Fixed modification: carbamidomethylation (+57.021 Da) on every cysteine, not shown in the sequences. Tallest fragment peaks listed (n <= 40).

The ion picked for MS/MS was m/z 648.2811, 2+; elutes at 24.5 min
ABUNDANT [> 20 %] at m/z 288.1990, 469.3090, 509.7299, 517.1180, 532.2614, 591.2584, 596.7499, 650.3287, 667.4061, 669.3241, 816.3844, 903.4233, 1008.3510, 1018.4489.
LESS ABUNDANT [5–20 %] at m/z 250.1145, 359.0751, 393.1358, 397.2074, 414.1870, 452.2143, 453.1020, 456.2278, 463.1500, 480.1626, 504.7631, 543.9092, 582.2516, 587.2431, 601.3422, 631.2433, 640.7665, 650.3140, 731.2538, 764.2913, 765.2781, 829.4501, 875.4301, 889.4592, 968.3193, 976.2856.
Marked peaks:
y2 +LR	288.1990
y4 +ED	532.2614
y5 +H	669.3241
y6 +F	816.3844
y7 +S	903.4233
y7^2	452.2143
y8 +D	1018.4489
y8^2	509.7299
y9^2 +Y	591.2584
b3 +NYD	393.1358
b4 +S	480.1626
b6 +FH	764.2913
b8 +ED	1008.3510
y9-H2O^2	582.2516
a2	250.1145
Call: NYDSFHEDLR (99%)
Mods: none
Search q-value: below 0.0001
Neutral mass: 1294.548 Da
Specificity: one end was not made by the enzyme
Order taken from the database: E7-D8, L9-R10

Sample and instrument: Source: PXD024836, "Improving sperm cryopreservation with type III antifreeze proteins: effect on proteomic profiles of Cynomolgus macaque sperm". Conditions of this sample: organism: Macaca fascicularis; material: sperm. The protease used was trypsin. MS instrument: timsTOF Pro.